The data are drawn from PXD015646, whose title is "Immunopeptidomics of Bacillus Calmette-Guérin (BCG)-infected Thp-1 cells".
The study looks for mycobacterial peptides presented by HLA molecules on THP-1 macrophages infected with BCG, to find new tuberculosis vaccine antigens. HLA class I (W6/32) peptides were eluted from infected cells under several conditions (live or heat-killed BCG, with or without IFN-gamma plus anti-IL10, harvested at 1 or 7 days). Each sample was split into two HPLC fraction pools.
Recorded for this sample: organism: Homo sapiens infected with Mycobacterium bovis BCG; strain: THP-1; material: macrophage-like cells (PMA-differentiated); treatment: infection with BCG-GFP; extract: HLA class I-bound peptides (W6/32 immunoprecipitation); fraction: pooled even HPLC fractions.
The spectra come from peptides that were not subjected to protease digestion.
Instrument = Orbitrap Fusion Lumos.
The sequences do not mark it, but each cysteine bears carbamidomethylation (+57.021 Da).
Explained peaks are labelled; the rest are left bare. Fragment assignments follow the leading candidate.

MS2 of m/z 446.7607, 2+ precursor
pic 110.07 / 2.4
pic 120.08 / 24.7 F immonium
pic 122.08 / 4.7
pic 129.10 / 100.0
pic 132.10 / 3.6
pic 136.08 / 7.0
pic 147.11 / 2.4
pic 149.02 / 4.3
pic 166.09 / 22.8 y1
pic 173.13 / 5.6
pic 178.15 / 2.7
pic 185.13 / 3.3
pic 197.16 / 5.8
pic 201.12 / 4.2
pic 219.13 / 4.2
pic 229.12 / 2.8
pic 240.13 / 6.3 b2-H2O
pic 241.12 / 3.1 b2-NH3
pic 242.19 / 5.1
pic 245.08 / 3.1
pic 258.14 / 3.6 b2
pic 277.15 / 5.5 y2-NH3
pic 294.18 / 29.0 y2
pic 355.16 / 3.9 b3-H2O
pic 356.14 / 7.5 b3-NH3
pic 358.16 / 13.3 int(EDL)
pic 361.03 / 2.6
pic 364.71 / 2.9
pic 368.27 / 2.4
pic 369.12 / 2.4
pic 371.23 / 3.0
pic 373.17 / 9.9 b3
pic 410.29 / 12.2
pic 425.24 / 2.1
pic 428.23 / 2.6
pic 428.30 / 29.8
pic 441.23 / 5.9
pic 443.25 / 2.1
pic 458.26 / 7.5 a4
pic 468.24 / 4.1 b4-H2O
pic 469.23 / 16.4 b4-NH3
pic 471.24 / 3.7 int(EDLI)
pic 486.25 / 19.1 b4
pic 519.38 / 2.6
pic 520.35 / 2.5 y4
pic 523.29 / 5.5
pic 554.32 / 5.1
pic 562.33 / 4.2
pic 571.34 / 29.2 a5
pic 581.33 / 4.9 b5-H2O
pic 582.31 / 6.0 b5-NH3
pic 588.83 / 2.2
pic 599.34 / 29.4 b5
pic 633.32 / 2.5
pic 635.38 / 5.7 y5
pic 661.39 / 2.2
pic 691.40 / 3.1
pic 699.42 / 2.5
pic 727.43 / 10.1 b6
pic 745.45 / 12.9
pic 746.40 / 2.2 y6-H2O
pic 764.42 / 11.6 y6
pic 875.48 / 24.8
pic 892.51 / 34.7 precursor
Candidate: KEDLIKF
Posterior probability: 0.90
Close rivals: -
Elemental formula: C42H69N9O12
Theoretical neutral mass: 891.5066 Da
Precursor error: +0.3 ppm
Share of listed intensity explained: 52%
Measured neutral mass: 891.507 Da
Order not shown by the fragments: none